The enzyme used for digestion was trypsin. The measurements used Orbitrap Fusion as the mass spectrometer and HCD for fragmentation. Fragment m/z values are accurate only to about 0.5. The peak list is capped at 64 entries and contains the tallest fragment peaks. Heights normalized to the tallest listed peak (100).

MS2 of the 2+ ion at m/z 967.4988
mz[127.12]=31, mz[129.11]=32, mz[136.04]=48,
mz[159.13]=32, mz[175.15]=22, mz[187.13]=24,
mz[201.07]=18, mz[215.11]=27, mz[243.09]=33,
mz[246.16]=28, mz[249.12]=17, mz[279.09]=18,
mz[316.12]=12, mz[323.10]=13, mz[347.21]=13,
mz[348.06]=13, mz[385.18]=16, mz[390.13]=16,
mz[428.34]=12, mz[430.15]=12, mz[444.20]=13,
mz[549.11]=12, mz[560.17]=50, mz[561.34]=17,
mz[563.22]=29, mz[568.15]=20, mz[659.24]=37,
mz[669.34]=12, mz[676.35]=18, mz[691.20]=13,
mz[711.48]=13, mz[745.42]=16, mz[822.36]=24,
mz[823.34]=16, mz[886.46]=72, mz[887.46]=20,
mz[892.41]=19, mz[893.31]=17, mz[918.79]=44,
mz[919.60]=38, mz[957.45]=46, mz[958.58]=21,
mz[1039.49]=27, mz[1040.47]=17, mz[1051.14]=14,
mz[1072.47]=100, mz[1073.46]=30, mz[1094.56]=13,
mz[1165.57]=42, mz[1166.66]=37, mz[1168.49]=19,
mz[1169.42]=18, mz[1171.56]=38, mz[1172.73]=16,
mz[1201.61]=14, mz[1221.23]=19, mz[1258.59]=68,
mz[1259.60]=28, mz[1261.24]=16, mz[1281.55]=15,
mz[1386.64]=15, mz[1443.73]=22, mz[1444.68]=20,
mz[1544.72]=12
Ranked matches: {"LEFTGQSVDAPLLSETAR": 0.99}
Modifications: none; Formula: C84H136N22O30; Calculated monoisotopic mass: 1932.9793 Da; Bonds covered: 13 of 17; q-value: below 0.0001; Order not shown by the fragments: L1-E2, P11-L13, S14-E15
Ions assigned:
  175.15 y1
  215.11 a2
  243.09 b2
  246.16 y2
  347.21 y3
  390.13 b3
  563.22 y5
  659.24 b6-NH3 or y6-NH3
  676.35 y6 or b6
  745.42 b7-H2O
  886.46 y8
  887.46 y8+i
  957.45 y9
  1072.47 y10
  1073.46 y10+i
  1171.56 y11
  1172.73 y11+i
  1258.59 y12
  1259.60 y12+i
  1386.64 y13
  1443.73 y14
  1444.68 y14+i
  1544.72 y15